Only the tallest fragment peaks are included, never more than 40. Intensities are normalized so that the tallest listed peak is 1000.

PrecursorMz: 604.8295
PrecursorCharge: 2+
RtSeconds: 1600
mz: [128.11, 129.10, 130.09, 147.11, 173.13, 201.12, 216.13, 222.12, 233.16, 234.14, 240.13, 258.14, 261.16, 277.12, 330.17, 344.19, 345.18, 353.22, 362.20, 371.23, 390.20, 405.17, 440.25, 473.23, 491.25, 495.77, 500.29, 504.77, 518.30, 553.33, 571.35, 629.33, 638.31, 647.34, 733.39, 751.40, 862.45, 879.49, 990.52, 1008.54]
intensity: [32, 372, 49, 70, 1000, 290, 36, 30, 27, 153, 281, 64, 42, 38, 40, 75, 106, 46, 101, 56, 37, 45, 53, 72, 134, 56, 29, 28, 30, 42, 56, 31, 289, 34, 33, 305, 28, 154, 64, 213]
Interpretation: TVEKLFEQSK
Probability: 99%
Alternative assignments: none
Modified residues: none | Monoisotopic mass: 1207.6449 Da | Precursor error: -0.3 ppm | Matched intensity: 95% | Bond coverage: 8 of 9
Fragment matches:
ion	m/z
y1-18	129.10
y1-17	130.09
y1	147.11
a2	173.13
b2	201.12
y2-18	216.13
internal LF-28	233.16
y2	234.14
internal EK-18	240.13
internal EK	258.14
internal LF	261.16
internal FE	277.12
b3	330.17
y3-18	344.19
y3-17	345.18
internal EKL-18	353.22
y3	362.20
internal EKL	371.23
internal LFE	390.20
internal FEQ	405.17
y7^2	440.25
y4-18	473.23
y4	491.25
y8-18^2	495.77
y8^2	504.77
b5-18	553.33
b5	571.35
y5	638.31
y6-18	733.39
y6	751.40
y7	879.49
y8-18	990.52
y8	1008.54

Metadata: The sample: run type: standard. The technique used to fragment the peptides was HCD. Sample: chemically synthesised peptides.